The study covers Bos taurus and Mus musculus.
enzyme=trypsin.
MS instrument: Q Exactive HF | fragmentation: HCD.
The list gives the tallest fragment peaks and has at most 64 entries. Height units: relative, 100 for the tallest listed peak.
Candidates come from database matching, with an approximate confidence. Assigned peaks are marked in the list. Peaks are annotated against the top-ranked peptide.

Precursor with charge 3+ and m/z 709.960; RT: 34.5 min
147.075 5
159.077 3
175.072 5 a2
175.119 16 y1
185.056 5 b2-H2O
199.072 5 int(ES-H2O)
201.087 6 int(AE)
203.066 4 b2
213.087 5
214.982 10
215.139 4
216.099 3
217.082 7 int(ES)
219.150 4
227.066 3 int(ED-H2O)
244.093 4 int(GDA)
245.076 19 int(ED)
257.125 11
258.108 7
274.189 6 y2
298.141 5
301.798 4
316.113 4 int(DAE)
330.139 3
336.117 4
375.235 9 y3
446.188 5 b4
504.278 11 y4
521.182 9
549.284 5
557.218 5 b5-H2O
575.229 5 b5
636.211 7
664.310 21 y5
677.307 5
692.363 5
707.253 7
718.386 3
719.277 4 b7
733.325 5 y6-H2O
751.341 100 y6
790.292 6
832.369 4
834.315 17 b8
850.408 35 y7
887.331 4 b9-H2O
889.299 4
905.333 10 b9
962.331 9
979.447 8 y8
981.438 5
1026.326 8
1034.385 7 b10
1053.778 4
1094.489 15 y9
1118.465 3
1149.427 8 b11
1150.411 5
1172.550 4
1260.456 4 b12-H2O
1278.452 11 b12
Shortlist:
- DSDKESGDAEDEVSC[Carbamidomethyl]ETVR, high
Mods: carbamidomethylation on C15; Elemental formula: C81H130N24O41S; Intensity explained: 70%; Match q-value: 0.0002; Stretches of unproven order: D1-S2, D3-K4, S6-G7